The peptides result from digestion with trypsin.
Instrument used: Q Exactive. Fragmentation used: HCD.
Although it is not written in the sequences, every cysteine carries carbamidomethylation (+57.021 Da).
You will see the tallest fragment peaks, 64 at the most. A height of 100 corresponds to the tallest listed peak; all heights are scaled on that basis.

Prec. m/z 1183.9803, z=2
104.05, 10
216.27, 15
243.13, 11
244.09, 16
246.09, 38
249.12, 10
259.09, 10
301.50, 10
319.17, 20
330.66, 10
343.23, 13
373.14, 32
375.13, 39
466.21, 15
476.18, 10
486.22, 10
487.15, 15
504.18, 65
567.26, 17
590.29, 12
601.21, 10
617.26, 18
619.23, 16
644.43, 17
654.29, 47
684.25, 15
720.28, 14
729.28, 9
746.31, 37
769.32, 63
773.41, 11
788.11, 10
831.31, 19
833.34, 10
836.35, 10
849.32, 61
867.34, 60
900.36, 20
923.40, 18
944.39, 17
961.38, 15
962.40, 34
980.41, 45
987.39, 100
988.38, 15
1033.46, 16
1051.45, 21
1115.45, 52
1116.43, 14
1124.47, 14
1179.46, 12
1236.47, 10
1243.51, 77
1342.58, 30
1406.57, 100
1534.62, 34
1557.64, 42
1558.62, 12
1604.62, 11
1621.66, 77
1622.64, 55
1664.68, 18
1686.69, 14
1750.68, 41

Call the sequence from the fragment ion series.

The precursor at m/z 1183.9803, charge 2+, has a neutral mass of 2365.946 Da.

y series, C-terminal end first, starting from the mass of water plus a proton (19.018):
y 319.17: +300.15 = unidentified residues
y 466.21: +147.04 = M(+15.99)
y 567.26: +101.05 = T
y 654.29: +87.03 = S
y 769.32: +115.03 = D
y 900.36: +131.04 = M
y 987.39: +87.03 = S
y 1115.45: +128.06 = Q
y 1243.51: +128.06 = Q
y 1406.57: +163.06 = Y
y 1534.62: +128.05 = Q
y 1621.66: +87.04 = S
Gap between the last y ion and the whole peptide (MH+): 745.29 = unidentified residues

b series, N-terminal end first, starting from the mass of a proton (1.007):
b2 246.09: +245.08 = a gap consistent with M + N
b3 375.13: +129.04 = E
b4 504.18: +129.05 = E
b5 617.26: +113.08 = L/I
b6 746.31: +129.05 = E
b7 833.34: +87.03 = S
b9 1124.47: +291.13 = a gap consistent with Q + Y

Together the steps give <gap 245.08>EELESQYQQSMDSTM(ox)<gap 300.15>, with each open stretch written as its mass. L is written for L/I.

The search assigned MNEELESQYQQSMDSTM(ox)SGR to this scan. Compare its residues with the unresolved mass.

245.08 Da is MN, whose residues add up to 245.083.
300.15 Da is SGR, whose residues add up to 300.155.
Total: 2365.946 Da calculated, 2365.946 Da from the precursor.

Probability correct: 0.99
Ion assignments:
* 319.17 = y3 +SGR
* 466.21 = y4 +M(ox)
* 567.26 = y5 +T
* 654.29 = y6 +S
* 769.32 = y7 +D
* 900.36 = y8 +M
* 987.39 = y9 +S
* 1115.45 = y10 +Q
* 1243.51 = y11 +Q
* 1406.57 = y12 +Y
* 1534.62 = y13 +Q
* 1621.66 = y14 +S
* 246.09 = b2 +MN
* 375.13 = b3 +E
* 504.18 = b4 +E
* 617.26 = b5 +L
* 746.31 = b6 +E
* 833.34 = b7 +S
* 1124.47 = b9 +QY
* 590.29 = y6-CH4SO
* 836.35 = y8-CH4SO
* 1051.45 = y10-CH4SO
* 1342.58 = y12-CH4SO
* 1604.62 = y14-NH3
* 867.34 = y15-NH3^2
* 923.40 = y16-H2O^2
* 487.15 = b4-NH3
* 729.28 = b6-NH3
* 476.18 = a4
* 243.13 = internal EL
* 244.09 = internal NE
* 259.09 = internal EE
* 373.14 = internal NEE
* 486.22 = internal NEEL
* 104.05 = Imm-M